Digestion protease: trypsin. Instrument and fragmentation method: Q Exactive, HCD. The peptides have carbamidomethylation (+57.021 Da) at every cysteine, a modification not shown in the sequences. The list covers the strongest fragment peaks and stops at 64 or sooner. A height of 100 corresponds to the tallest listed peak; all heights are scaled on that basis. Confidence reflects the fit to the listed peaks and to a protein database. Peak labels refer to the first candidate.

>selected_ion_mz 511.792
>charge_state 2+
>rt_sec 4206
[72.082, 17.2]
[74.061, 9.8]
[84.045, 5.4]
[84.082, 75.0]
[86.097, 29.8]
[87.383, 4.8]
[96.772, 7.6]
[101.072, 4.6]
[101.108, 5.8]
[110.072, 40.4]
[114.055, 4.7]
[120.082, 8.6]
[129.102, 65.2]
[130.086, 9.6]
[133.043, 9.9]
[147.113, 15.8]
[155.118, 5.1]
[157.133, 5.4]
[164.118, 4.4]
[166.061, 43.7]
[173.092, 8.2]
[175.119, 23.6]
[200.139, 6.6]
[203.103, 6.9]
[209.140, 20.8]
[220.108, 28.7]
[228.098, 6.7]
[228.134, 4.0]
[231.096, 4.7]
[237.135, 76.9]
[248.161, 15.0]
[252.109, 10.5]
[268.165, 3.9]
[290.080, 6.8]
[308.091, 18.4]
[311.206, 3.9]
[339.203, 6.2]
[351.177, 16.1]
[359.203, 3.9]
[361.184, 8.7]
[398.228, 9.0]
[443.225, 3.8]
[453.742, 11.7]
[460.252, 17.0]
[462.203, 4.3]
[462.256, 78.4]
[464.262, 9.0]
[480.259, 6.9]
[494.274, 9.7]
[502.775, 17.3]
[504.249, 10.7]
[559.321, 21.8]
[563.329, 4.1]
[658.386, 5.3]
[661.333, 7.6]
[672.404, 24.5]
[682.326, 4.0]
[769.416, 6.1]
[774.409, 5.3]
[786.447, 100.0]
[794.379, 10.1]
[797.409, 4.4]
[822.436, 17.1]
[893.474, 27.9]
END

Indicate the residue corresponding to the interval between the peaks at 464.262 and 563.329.
They sit 99.067 apart, and that matches valine (V) (residue mass 99.068).

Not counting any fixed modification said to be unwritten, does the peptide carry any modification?
No modifications to list.

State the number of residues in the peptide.
9 residues.

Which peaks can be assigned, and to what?
ion	m/z
y7+	786.447
y8++	462.256
b2+	237.135
imm. H	110.072
imm. L/I	86.097
y6+	672.404
y1+	175.119
y5+	559.321
a2+	209.140
imm. V	72.082
y4+	460.252
b3+	351.177
y8-NH3++	453.742
internal HN	252.109
b4+	464.262
y3+	361.184
internal NL-CO	200.139
y7-NH3+	769.416
imm. E-H2O	84.045
b5+	563.329
internal NL	228.134
y4-NH3+	443.225

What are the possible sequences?
VHNLVVGER
Conf.: high, 99%
Alternative assignments: none

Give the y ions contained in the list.
y1, y3, y4, y5, y6, y7 and y8.

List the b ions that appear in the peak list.
b2, b3, b4 and b5.